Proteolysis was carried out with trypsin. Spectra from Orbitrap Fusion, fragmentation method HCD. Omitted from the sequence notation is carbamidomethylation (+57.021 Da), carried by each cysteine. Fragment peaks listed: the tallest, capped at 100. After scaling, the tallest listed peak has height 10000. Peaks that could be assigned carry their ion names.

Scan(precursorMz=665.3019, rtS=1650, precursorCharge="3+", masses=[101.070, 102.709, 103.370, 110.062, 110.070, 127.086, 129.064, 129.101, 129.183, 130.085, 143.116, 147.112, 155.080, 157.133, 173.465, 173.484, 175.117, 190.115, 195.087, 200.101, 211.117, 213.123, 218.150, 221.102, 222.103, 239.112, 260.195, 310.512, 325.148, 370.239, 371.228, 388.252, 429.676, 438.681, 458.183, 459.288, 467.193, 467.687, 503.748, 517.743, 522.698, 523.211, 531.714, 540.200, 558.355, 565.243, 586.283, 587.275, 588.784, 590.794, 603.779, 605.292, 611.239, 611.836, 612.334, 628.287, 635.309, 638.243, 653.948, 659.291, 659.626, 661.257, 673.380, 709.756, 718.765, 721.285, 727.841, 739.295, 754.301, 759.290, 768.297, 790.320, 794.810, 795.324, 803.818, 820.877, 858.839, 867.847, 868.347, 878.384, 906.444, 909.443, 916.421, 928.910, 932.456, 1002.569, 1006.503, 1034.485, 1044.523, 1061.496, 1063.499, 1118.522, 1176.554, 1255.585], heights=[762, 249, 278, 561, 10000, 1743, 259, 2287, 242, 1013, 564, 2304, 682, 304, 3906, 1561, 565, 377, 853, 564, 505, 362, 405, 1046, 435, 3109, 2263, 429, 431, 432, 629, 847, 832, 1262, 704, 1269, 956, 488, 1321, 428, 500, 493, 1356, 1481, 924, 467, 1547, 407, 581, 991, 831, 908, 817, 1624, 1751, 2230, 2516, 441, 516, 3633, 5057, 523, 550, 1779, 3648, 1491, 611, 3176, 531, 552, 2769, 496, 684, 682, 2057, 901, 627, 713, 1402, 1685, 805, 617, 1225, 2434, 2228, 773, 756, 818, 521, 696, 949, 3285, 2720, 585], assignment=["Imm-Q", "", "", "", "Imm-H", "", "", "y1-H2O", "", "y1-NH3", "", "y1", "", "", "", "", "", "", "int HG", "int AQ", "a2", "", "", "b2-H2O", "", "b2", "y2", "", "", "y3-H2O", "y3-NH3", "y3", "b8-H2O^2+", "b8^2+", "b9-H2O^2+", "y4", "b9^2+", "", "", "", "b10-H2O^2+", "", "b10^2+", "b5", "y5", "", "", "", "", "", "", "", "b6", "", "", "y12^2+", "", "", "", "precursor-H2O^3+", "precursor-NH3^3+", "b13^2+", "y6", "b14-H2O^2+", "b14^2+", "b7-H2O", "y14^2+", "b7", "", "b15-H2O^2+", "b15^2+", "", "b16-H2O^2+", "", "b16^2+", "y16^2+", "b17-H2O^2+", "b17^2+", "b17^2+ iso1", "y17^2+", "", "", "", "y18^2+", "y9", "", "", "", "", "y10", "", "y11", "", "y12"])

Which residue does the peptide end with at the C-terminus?
K = lysine.

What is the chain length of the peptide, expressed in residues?
Residue count: 19.

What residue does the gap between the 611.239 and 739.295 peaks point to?
The observed gap, 128.056, agrees with the residue mass of glutamine (Q), 128.059.

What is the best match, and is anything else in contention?
HTDADAQHGEGSDDVAQLK, 0.99

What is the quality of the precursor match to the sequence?
The mass error is +3.3 ppm, as the calculated m/z is 665.2997.

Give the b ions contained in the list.
b2, b5, b6, b7, b8, b9, b10, b13, b14, b15, b16 and b17.

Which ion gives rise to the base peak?
m/z 110.070 is assigned as Imm-H, that is, the immonium ion of histidine.

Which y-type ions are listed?
y1, y2, y3, y4, y5, y6, y9, y10, y11, y12, y14, y16, y17 and y18.